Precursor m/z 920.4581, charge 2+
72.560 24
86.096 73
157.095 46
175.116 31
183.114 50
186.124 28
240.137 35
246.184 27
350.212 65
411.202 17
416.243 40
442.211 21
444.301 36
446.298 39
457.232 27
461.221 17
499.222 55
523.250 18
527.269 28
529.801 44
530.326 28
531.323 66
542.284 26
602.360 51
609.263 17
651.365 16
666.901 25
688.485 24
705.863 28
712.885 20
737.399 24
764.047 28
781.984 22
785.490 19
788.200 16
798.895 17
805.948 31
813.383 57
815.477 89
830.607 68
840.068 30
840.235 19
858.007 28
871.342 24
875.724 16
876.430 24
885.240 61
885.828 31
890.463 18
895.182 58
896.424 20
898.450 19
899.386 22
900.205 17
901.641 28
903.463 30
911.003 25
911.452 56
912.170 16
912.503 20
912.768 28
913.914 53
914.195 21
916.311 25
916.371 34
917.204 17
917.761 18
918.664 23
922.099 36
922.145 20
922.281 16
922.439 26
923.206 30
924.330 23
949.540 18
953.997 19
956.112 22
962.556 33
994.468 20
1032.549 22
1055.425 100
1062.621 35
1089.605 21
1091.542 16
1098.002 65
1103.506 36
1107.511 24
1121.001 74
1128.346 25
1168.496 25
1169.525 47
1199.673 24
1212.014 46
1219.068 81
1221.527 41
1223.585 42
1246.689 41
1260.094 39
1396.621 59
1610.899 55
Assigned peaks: none
Peptide candidates: none found
Observed mass: 1838.902 Da

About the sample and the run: The sample was digested using trypsin. Fragmentation by CID.